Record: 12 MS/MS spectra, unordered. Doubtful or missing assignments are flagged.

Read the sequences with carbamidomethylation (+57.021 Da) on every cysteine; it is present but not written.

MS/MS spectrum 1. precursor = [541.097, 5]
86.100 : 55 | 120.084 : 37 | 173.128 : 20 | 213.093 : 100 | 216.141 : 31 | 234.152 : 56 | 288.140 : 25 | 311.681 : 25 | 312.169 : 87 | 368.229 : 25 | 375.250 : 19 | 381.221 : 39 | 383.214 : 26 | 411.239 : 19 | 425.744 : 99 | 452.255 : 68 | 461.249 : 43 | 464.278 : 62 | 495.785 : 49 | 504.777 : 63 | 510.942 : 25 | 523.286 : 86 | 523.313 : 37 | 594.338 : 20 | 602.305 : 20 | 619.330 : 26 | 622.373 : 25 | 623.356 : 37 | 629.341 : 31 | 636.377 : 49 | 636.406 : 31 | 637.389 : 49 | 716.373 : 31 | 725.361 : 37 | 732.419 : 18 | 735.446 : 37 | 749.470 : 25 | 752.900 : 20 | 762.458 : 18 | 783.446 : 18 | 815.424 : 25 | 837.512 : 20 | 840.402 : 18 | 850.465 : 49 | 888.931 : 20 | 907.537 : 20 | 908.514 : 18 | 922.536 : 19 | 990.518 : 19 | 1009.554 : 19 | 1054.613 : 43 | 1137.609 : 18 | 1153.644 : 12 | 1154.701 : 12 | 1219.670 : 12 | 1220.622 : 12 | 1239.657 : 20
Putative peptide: RGIHSAIDASQTPDVVFASILAAFSK
Confidence in the match: very strong
Alternatives: -
Marked peaks: {"86.100": "imm. L/I", "120.084": "imm. F", "216.141": "y2-18", "234.152": "y2", "311.681": "b6^2+", "368.229": "b7^2+", "381.221": "y3", "425.744": "b8^2+", "452.255": "y4", "461.249": "b9^2+", "464.278": "b4", "504.777": "b10^2+", "523.286": "y5", "619.330": "b12^2+", "629.341": "internal PDVVFA", "636.377": "y6", "716.373": "b14-18^2+", "725.361": "b14^2+", "732.419": "y7-17", "735.446": "b7", "749.470": "y7", "783.446": "y15^2+", "815.424": "b16-18^2+", "850.465": "b8", "907.537": "y9", "990.518": "b10-18", "1054.613": "y10", "1153.644": "y11", "1220.622": "b12-17"}

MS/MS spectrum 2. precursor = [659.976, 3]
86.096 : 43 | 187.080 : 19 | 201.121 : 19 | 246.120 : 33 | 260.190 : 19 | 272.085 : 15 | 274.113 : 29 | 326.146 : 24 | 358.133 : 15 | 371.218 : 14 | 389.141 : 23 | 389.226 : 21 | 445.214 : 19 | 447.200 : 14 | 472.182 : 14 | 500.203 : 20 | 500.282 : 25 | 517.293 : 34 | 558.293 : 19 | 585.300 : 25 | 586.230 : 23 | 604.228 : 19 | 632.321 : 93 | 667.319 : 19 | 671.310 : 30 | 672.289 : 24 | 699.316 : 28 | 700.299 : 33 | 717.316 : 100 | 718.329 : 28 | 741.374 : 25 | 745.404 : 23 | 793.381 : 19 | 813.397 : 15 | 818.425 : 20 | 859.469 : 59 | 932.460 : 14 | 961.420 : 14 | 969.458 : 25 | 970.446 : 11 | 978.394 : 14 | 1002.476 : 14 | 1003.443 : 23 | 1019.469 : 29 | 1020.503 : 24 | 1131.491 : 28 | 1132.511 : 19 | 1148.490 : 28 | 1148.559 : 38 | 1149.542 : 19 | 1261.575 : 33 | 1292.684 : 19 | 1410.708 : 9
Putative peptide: SWDTNLIECNLDQELK
Confidence in the match: very strong
Alternatives: -
Marked peaks: {"86.096": "imm. L/I", "246.120": "a2", "260.190": "y2", "274.113": "b2", "371.218": "y3-18", "389.141": "b3", "472.182": "b4-18", "517.293": "y4", "586.230": "b5-18", "604.228": "b5", "632.321": "y5", "699.316": "b6-18", "700.299": "b6-17", "717.316": "b6", "745.404": "y6", "1019.469": "y8", "1131.491": "y9-17", "1261.575": "y10"}

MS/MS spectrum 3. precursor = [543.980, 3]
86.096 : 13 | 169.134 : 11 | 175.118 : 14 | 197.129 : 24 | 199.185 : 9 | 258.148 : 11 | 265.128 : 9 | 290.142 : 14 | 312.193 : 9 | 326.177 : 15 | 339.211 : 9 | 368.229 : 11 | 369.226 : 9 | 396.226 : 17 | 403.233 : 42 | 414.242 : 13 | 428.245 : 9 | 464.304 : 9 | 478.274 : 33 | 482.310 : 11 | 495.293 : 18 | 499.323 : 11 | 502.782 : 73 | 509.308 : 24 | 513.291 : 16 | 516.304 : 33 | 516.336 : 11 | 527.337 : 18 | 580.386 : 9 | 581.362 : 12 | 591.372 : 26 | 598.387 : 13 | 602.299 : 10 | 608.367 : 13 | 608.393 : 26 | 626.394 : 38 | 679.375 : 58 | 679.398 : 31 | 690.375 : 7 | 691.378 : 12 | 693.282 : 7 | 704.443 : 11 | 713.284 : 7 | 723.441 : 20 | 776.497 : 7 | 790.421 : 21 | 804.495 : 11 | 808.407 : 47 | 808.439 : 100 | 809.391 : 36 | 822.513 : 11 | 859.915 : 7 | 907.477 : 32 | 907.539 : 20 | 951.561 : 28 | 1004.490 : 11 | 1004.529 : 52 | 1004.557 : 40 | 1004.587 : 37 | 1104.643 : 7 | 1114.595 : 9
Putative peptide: LGLGSVVPVEYLLDR
Confidence in the match: very strong
Alternatives: -
Marked peaks: {"86.096": "imm. L/I", "169.134": "internal VP-28", "175.118": "y1", "197.129": "internal VP", "290.142": "y2", "403.233": "y3", "428.245": "b5", "502.782": "y8^2+", "509.308": "b6-18", "516.304": "y4", "598.387": "a7", "608.367": "b7-18", "626.394": "b7", "679.375": "y5", "723.441": "b8", "790.421": "y6-18", "804.495": "b9-18", "808.407": "y6", "822.513": "b9", "907.477": "y7", "951.561": "b10", "1004.529": "y8", "1114.595": "b11"}

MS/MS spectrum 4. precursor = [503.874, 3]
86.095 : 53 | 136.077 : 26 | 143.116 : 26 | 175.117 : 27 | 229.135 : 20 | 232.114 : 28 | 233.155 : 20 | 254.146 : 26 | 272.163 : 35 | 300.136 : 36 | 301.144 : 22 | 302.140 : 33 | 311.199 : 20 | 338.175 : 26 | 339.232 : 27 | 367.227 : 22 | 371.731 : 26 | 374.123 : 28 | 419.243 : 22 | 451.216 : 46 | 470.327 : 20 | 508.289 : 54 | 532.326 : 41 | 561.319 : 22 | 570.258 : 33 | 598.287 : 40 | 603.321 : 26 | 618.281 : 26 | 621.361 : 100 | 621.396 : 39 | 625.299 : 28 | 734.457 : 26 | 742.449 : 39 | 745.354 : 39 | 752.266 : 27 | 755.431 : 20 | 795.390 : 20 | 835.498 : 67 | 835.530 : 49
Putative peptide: CVTDECFFFER
Confidence in the match: strong
Alternatives: -
Marked peaks: {"175.117": "y1", "232.114": "a2", "598.287": "y4", "745.354": "y5"}

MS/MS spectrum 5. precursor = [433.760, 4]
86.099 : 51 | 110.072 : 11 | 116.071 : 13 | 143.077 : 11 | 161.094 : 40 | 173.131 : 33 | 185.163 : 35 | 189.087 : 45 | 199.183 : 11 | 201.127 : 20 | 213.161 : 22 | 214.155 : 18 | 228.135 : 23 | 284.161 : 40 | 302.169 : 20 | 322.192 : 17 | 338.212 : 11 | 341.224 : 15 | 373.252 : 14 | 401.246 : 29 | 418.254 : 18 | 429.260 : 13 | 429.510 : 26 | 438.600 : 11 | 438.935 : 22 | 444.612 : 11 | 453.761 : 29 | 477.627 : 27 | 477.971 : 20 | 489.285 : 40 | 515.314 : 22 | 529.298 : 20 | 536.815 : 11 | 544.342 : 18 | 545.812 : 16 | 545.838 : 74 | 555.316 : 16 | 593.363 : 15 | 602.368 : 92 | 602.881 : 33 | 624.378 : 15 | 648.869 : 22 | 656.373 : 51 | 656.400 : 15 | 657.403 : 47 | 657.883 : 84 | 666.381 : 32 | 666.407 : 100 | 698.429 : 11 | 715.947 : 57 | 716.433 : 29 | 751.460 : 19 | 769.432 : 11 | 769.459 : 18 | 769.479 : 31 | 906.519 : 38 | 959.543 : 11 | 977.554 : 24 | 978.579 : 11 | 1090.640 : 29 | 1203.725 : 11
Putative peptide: TSLVQLLAHLTGHTLK
Confidence in the match: very strong
Alternatives: -
Marked peaks: {"86.099": "imm. L/I", "110.072": "imm. H", "161.094": "a2", "185.163": "internal LV-28", "189.087": "b2", "213.161": "internal LV", "228.135": "internal VQ", "284.161": "b3-18", "302.169": "b3", "401.246": "b4", "429.260": "p-18^4+", "429.510": "p-17^4+", "453.761": "y8^2+", "477.627": "y13^3+", "489.285": "y9^2+", "515.314": "y14^3+", "529.298": "b5", "536.815": "y10-18^2+", "545.812": "y10^2+", "555.316": "y5", "593.363": "y11-18^2+", "602.368": "y11^2+", "624.378": "b6-18", "656.373": "y6", "657.883": "y12-17^2+", "751.460": "y7-18", "769.459": "y7", "906.519": "y8", "959.543": "y9-18", "977.554": "y9", "1090.640": "y10", "1203.725": "y11"}

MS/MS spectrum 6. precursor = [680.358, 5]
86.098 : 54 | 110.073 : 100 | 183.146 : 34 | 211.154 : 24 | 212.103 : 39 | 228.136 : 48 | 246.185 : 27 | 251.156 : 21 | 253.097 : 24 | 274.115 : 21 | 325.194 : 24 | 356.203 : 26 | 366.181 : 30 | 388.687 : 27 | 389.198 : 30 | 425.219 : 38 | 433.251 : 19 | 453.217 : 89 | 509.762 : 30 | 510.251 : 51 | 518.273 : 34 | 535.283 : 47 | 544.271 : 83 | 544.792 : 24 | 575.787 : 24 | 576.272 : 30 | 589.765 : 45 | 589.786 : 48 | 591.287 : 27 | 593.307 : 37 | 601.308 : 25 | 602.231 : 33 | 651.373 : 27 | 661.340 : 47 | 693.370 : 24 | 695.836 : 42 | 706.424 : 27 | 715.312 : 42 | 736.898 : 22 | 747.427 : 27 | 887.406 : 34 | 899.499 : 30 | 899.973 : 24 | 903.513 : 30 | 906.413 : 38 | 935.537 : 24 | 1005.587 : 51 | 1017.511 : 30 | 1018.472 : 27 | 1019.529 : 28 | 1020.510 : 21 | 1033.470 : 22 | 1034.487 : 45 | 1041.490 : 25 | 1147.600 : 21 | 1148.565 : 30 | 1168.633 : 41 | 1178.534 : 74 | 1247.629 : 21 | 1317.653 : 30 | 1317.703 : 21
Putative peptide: LLGMETMAWQEIRHAIILLTDGKSNMGGSPK
Confidence in the match: weak
Alternatives: -
Marked peaks: {"544.271": "b5", "576.272": "y6", "589.765": "y12^2+", "1033.470": "b9", "1178.534": "y12"}

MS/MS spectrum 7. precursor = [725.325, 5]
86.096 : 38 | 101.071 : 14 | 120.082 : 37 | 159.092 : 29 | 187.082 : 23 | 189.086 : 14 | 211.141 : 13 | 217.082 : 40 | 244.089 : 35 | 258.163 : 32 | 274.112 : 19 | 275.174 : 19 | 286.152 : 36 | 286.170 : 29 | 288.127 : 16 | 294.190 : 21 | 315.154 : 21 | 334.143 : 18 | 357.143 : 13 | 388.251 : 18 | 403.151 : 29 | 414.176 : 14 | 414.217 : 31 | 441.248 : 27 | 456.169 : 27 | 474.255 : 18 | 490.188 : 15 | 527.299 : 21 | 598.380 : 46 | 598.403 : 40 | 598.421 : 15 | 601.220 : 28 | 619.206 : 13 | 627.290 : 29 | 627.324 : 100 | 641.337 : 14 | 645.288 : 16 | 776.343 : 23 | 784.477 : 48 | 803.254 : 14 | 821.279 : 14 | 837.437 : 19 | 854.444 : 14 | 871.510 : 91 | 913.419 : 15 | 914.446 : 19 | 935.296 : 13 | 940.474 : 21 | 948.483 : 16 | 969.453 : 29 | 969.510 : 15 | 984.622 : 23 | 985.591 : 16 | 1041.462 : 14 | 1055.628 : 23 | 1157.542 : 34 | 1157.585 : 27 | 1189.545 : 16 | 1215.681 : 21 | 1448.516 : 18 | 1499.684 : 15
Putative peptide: TDADSESDNSDNNTIFVQGLGEGVSTDQVGEFFK
Confidence in the match: strong
Alternatives: -
Marked peaks: {"86.096": "imm. L/I", "101.071": "imm. Q", "120.082": "imm. F", "189.086": "a2", "217.082": "b2", "403.151": "b4", "441.248": "y3", "601.220": "b6-18", "627.324": "y5", "803.254": "b8-18", "821.279": "b8", "854.444": "y7", "940.474": "y18-17^2+", "969.453": "y8", "1157.542": "y10", "1448.516": "b14-18", "1499.684": "y14"}

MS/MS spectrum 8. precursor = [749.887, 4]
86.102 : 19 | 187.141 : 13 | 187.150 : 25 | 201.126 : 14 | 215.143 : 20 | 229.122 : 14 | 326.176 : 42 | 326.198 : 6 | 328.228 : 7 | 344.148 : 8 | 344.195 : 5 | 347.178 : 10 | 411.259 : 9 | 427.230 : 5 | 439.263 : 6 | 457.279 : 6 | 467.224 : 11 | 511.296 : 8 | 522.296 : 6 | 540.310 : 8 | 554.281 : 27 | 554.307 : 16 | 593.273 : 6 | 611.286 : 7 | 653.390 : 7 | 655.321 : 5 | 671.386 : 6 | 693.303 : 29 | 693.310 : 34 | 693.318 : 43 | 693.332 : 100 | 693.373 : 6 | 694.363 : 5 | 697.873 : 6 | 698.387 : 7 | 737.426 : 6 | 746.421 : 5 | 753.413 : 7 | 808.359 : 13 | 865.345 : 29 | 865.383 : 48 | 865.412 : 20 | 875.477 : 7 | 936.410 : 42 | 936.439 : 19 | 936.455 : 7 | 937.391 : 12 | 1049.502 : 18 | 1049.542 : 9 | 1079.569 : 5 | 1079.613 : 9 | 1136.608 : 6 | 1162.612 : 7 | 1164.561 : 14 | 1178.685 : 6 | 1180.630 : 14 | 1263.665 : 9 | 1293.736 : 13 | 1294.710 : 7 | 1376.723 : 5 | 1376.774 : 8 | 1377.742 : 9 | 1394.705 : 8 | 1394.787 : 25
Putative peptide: TLLETLLGHSLDTPLDIDIAGDPEYER
Confidence in the match: strong
Alternatives: -
Marked peaks: {"187.141": "a2", "215.143": "b2", "328.228": "b3", "344.148": "internal DID", "439.263": "b4-18", "467.224": "y3", "540.310": "b5-18", "653.390": "b6-18", "671.386": "b6", "693.318": "y5", "697.873": "b13^2+", "746.421": "b14^2+", "808.359": "y6", "865.383": "y7", "936.410": "y8", "1049.502": "y9", "1178.685": "b11", "1293.736": "b12", "1376.723": "b13-18", "1394.787": "b13"}

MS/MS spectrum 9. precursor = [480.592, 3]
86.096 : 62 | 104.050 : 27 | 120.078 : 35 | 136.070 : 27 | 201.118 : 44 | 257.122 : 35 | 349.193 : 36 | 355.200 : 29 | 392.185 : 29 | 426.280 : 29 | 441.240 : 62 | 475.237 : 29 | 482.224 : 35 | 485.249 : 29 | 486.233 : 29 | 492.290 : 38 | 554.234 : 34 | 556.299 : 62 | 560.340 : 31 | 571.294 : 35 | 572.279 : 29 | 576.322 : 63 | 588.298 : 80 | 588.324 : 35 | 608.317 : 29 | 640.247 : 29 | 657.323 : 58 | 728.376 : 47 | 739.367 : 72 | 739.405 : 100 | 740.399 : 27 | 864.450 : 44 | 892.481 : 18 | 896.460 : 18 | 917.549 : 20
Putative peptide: ALQQFLYVQMAK
Confidence in the match: strong
Alternatives: -
Marked peaks: {"86.096": "imm. L/I", "120.078": "imm. F", "349.193": "y3", "441.240": "b4", "571.294": "b5-17", "576.322": "y5", "588.324": "b5", "739.367": "y6", "864.450": "b7"}

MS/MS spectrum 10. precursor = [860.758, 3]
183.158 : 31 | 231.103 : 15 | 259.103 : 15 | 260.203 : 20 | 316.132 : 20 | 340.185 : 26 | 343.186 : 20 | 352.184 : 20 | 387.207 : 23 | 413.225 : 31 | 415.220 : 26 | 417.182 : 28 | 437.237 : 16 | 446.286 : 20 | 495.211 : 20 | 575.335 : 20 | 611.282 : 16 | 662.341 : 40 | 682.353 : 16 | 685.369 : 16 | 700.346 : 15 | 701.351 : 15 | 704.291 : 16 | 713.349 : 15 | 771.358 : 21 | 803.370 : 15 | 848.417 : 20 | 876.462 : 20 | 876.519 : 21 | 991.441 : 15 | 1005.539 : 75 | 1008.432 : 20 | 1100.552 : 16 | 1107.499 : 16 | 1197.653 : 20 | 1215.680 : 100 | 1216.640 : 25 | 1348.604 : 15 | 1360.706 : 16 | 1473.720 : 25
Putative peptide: QFGVTEWCVNGSPIETLSEWIK
Confidence in the match: weak
Alternatives: -
Marked peaks: {"260.203": "y2", "316.132": "b3-17", "417.182": "internal TEW", "446.286": "y3", "662.341": "y5", "848.417": "b7", "1005.539": "y8", "1008.432": "b8", "1107.499": "b9", "1197.653": "y10-18", "1215.680": "y10"}

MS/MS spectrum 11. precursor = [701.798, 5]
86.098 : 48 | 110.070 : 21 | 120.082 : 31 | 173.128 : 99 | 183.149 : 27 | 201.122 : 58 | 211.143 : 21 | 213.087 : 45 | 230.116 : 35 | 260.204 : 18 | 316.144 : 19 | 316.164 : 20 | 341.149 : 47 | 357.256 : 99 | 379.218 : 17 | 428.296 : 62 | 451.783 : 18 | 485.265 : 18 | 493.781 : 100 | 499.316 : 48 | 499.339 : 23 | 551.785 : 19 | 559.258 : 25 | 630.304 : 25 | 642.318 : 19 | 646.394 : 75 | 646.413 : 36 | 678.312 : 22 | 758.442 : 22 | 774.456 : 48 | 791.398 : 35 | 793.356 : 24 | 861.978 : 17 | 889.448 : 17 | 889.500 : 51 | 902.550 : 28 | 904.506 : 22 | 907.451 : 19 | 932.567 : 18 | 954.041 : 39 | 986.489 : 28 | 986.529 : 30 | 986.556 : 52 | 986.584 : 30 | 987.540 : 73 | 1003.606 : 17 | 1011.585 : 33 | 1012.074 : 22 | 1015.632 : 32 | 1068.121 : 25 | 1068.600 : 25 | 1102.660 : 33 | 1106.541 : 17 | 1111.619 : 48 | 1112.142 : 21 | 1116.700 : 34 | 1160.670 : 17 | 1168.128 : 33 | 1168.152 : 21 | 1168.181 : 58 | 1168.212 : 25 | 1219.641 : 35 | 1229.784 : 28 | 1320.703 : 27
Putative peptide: SLDPSNLEHLITPLVTIGHIALLAPDQFAAPLK
Confidence in the match: strong
Alternatives: -
Marked peaks: {"86.098": "imm. L/I", "110.070": "imm. H", "120.082": "imm. F", "173.128": "a2", "201.122": "b2", "341.149": "internal PDQ", "357.256": "y3", "379.218": "y7-17^2+", "485.265": "y9-17^2+", "499.316": "y5", "646.394": "y6", "774.456": "y7", "986.529": "y9", "1106.541": "b10", "1111.619": "b21^2+", "1168.152": "b22^2+", "1219.641": "b11", "1320.703": "b12"}

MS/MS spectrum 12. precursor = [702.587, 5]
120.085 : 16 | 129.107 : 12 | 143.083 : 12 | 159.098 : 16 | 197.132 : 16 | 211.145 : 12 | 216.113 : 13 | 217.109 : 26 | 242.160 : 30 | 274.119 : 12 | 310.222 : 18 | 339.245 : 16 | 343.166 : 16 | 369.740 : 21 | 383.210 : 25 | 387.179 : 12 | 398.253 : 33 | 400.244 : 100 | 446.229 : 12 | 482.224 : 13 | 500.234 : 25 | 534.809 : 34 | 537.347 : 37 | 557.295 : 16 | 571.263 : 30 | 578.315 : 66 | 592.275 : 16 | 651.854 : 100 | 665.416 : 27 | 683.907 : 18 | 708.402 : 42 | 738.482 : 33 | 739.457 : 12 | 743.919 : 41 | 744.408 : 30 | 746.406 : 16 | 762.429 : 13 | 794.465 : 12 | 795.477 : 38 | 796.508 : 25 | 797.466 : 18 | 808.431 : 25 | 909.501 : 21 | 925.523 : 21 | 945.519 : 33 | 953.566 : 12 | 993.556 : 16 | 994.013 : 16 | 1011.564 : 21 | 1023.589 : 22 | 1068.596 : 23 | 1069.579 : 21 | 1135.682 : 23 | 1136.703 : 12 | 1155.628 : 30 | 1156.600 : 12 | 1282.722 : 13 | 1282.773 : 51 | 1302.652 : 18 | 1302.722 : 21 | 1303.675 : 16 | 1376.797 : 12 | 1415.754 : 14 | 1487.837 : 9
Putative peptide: AAVPIVNLKDELLFPSWEALFSGSEGPLKPGAR
Confidence in the match: strong
Alternatives: -
Marked peaks: {"120.085": "imm. F", "143.083": "b2", "339.245": "internal PLK", "369.740": "y7^2+", "383.210": "y4-17", "398.253": "y8^2+", "534.809": "y11^2+", "537.347": "internal PIVNL", "578.315": "y12^2+", "651.854": "y13^2+", "665.416": "b7", "708.402": "y14^2+", "738.482": "y7", "743.919": "y15^2+", "795.477": "y8", "808.431": "y16^2+", "993.556": "y10-18", "1011.564": "y10", "1068.596": "y11", "1069.579": "b30^3+", "1155.628": "y12", "1376.797": "b13", "1415.754": "y14"}

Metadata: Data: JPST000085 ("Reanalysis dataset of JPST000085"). The sample analysed here came from Homo sapiens. Deep single-shot proteome profiling of a human induced pluripotent stem cell line using a two-meter monolithic silica C18 capillary column without prefractionation. There are no experimental groups; runs appear to be repeated analyses of three samples. Proteins were digested with trypsin. Spectra were acquired on TripleTOF 5600.